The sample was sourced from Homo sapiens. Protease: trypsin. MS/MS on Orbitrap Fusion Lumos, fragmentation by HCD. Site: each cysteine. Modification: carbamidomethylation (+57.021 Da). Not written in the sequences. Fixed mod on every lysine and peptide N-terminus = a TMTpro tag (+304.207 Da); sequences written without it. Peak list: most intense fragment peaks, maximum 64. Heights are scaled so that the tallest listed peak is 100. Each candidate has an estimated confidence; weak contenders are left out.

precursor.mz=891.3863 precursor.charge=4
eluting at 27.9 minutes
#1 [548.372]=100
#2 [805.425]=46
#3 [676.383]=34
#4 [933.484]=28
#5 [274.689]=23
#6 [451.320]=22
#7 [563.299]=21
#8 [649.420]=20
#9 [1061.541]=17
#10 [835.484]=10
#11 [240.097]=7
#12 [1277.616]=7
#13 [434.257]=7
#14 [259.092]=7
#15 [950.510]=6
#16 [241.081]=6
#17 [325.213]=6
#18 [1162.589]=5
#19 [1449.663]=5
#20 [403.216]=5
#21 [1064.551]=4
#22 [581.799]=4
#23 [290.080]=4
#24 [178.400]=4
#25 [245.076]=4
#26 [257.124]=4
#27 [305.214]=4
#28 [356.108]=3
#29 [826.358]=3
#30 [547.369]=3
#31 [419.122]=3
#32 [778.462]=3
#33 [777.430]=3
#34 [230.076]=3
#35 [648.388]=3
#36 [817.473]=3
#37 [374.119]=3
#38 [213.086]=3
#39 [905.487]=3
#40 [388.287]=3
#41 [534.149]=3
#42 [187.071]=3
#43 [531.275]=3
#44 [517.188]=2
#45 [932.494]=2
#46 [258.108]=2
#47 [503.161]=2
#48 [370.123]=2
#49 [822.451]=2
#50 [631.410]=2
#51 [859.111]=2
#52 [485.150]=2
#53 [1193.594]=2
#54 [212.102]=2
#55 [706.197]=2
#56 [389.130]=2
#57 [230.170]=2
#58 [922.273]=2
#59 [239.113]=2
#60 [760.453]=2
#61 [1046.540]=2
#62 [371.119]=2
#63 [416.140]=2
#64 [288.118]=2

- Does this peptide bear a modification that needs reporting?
  No, there is none to report.

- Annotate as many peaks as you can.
  451.320: y1+ +K; 548.372: y2+ +P; 274.689: y2++; 649.420: y3+ +T; 325.213: y3++; 778.462: y4+ +E; 835.484: y5+ +G; 950.510: y6+ +D; 1064.551: y7+ +N; 1193.594: y8+ +E; 434.257: b1+ +E; 563.299: b2+ +E; 676.383: b3+ +L; 805.425: b4+ +E; 933.484: b5+ +Q; 1061.541: b6+ +Q; 1162.589: b7+ +T; 1277.616: b8+ +D; 1449.663: b10+ +GD; 631.410: y3-H2O+; 760.453: y4-H2O+; 817.473: y5-H2O+; 932.494: y6-H2O+; 1046.540: y7-H2O+; 648.388: a3+; 777.430: a4+; 905.487: a5+; 187.071: int(GE); 230.076: int(ND); 240.097: int(EQ-H2O); 241.081: int(EE-H2O); 245.076: int(ED); 257.124: int(QQ); 258.108: int(EQ); 259.092: int(EE); 288.118: int(GET); 290.080: int(CE); 356.108: int(EED-H2O); 374.119: int(EED); 389.130: int(TDGD); 416.140: int(ENDG); 419.122: int(CEE); 503.161: int(EEDE); 534.149: int(DCEE); 305.214: intact tag

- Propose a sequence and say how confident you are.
  EELEQQTDGDCEEDEEEENDGETPK (prob. 99%)

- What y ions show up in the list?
  y1, y2, y3, y4, y5, y6, y7 and y8.